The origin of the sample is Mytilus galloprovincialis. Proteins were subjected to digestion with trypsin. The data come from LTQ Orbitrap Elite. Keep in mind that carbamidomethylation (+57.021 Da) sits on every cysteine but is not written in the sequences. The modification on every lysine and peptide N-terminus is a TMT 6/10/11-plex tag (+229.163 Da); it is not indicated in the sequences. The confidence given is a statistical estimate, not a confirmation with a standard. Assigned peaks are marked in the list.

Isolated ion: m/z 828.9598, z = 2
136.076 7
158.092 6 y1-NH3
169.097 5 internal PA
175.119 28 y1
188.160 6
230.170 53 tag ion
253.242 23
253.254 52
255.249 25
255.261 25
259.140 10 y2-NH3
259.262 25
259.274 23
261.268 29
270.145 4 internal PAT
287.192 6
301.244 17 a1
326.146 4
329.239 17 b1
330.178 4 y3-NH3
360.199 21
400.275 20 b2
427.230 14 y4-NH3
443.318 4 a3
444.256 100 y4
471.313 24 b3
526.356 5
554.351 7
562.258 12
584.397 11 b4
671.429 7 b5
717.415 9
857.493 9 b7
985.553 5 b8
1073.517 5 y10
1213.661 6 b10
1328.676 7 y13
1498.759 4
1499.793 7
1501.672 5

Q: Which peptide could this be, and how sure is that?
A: VAAISGEQIDPATR
Reliability: confident
Next best: none close
Looks chimeric with: GPGLYYVDSDGQR, 2+, precursor 828.42. Ions: y3 at 360.199, b4 at 554.351, y5 at 562.258, b5 at 717.415